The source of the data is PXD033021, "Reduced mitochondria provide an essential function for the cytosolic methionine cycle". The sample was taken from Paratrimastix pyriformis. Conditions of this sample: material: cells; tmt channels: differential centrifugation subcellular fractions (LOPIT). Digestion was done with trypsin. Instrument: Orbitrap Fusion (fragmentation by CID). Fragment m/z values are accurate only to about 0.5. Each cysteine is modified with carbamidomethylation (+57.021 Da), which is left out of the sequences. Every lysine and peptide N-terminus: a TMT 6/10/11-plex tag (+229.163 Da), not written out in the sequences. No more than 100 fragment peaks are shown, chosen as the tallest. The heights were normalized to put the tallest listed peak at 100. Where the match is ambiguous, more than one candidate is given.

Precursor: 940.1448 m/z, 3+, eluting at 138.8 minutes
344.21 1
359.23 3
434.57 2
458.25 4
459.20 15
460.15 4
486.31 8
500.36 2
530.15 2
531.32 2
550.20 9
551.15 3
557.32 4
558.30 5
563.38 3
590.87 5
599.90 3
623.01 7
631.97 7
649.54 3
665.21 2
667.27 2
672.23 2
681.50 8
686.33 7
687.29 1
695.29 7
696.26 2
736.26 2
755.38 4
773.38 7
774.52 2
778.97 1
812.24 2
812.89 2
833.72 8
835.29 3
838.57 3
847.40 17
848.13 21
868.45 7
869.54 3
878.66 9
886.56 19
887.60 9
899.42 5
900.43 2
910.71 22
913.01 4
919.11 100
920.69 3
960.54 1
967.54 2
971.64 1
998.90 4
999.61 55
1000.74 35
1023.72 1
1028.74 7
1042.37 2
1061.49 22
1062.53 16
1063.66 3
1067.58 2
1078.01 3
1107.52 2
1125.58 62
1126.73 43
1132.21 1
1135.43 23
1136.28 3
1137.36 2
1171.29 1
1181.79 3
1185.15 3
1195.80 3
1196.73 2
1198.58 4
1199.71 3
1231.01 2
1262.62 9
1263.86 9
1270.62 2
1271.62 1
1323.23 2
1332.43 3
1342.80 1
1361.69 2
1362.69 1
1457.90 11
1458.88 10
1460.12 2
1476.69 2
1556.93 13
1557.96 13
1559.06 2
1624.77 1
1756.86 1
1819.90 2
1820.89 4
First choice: EVVESLIPVFDVHPEYADVM(ox)ER (99%)
PTMs: oxidation on M20
Calculated mass: 2817.4098 Da
Precursor mass error: +1.0 ppm
Bond coverage: 15 of 21
Precursor neutral mass: 2817.413 Da
Order taken from the database: P8-V9, P14-E15, A17-D18, V19-R22
Fragment ions: b1 = 359.23, b2 = 458.25, y4 = 550.20, y4 13C = 551.15, b3 = 557.32, y9++ = 563.38, y10++ = 631.97, y11++ = 681.50, b4 = 686.33, b4 13C = 687.29, y6 = 736.26, b5 = 773.38, b5 13C = 774.52, b13-H2O++ = 838.57, b13++ = 847.40, b6-H2O = 868.45, b6-H2O 13C = 869.54, b6 = 886.56, b6 13C = 887.60, y7 = 899.42, y7 13C = 900.43, y15++ = 910.71, b7 = 999.61, b7 13C = 1000.74, y9-H2O = 1107.52, y9 = 1125.58, y9 13C = 1126.73, b18++ = 1135.43, b9 = 1195.80, b9 13C = 1196.73, y10 = 1262.62, b10 = 1342.80, y11 = 1361.69, y11 13C = 1362.69, b11 = 1457.90, b11 13C = 1458.88, y12 = 1476.69, b12 = 1556.93, b12 13C = 1557.96, y15 = 1819.90